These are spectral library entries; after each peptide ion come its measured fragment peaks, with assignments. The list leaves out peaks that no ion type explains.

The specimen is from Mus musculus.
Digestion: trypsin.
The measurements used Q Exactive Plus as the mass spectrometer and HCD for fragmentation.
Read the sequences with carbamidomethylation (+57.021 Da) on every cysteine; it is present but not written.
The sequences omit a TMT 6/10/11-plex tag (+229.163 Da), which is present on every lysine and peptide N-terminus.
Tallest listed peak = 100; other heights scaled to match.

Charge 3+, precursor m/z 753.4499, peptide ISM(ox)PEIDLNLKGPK
230.169 85 tag ion
315.258 20 a1
343.253 17 b1
376.274 17 y1
402.290 7 a2
430.285 15 b2
444.307 5 y4++
455.212 5 int. PEID
473.327 19 y2
500.848 4 y5++
513.321 9 y3-NH3
530.349 25 y3
557.870 5 y6++
577.320 5 b3
614.411 24 y7++
728.467 3 y9++
732.116 60 p-CH4SO+++
732.450 100 p-CH4SO+++ 13C
739.415 5 b5-CH4SO
833.003 5 y11-NH3++
841.513 11 y11++
887.603 6 y4
967.523 10 b7-CH4SO
1031.526 3 b7
ID confidence: 99%

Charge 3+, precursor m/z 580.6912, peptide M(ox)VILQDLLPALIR
101.071 6 immonium Q
158.092 5 y1-NH3
175.118 31 y1
230.169 26 tag ion
271.175 6 y2-NH3
282.180 28 int. LPA
285.191 16 y5++
357.175 13 int. LQD
377.204 16 b1
401.285 7 y3
412.273 12 b2-CH4SO
472.322 15 y4
476.272 36 b2
525.358 19 b3-CH4SO
552.347 8 y5-NH3
569.375 100 y5
589.356 48 b3
638.441 11 b4-CH4SO
682.458 16 y6
702.439 27 b4
795.543 9 y7
881.525 30 b6-CH4SO
910.568 10 y8
945.521 24 b6
994.607 5 b7-CH4SO
ID confidence: 99%

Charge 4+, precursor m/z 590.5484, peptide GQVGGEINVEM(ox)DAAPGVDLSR
102.055 23 immonium E
175.119 31 y1
214.118 10 int. VGG
230.170 36 tag ion
244.092 16 int. GGE
254.149 10 int. PGV
262.150 10 y2
334.106 11 int. M(ox)DA
369.176 17 int. PGVD
372.205 63 y7++
374.100 36 int. EM(ox)D-H2O
375.234 40 y3
392.111 14 int. EM(ox)D
415.249 58 b2
486.322 10 a3
490.260 24 y4
514.318 25 b3
571.339 24 b4
628.360 28 b5
646.350 49 y6
729.406 18 a6
743.402 100 y7
757.402 90 b6
814.438 12 y8
870.486 18 b7
984.528 27 b8
1083.605 10 b9
ID confidence: 99%

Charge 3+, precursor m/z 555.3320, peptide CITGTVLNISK
173.128 4 int. TV-CO
183.112 5 int. TV-H2O
200.139 12 int. LN-CO
201.123 3 int. TV
228.134 13 int. LN
230.170 43 tag ion
362.206 4 a1
376.275 38 y1
390.200 17 b1
445.296 3 y2-H2O
463.307 100 y2
475.290 5 a2
503.284 15 b2
576.391 18 y3
604.332 13 b3
661.353 17 b4
673.408 8 y4-NH3
690.434 20 y4
734.405 11 a5
744.390 28 b5-H2O
762.400 43 b5
786.490 5 y5-NH3
803.520 3 y5
833.475 6 a6
843.457 9 b6-H2O
861.469 21 b6
974.553 5 b7
1088.595 4 b8
ID confidence: 99%

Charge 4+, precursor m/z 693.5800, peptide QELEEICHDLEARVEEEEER
102.055 45 immonium E
110.072 83 immonium H
112.087 8 immonium R-NH3
133.043 37 immonium C(cam)
158.092 12 y1-NH3
175.119 63 y1
201.123 8 int. DL-CO
215.139 8 int. EL-CO
229.118 6 int. DL
230.170 14 tag ion
241.082 13 int. EE-H2O
243.134 8 int. EL
253.093 20 int. HD
259.092 13 int. EE
270.101 5 int. CH-CO
287.134 6 y2-NH3
298.096 18 int. CH
304.161 70 y2
330.234 5 a1
358.228 23 b1
413.123 14 int. CHD
433.204 12 y3
459.276 8 a2
487.271 71 b2
547.588 21 y13+++
562.246 12 y4
572.360 8 a3
573.773 52 y9++
600.355 49 b3
600.932 8 y14+++
638.292 8 y10++
689.327 6 p-NH3++++
689.579 5 p-NH3++++ 13C
691.288 13 y5
701.402 9 a4
729.397 74 b4
752.349 54 y12++
813.383 7 b11++
820.331 9 y6
820.878 53 y13++
830.445 19 a5
858.439 100 b5
892.382 6 y14-NH3++
900.893 38 y14++
901.394 48 y7-H2O
919.396 11 y7
943.532 5 a6
957.436 10 y15++
971.522 24 b6
1129.512 5 y9-NH3
1131.553 12 b7
ID confidence: 99%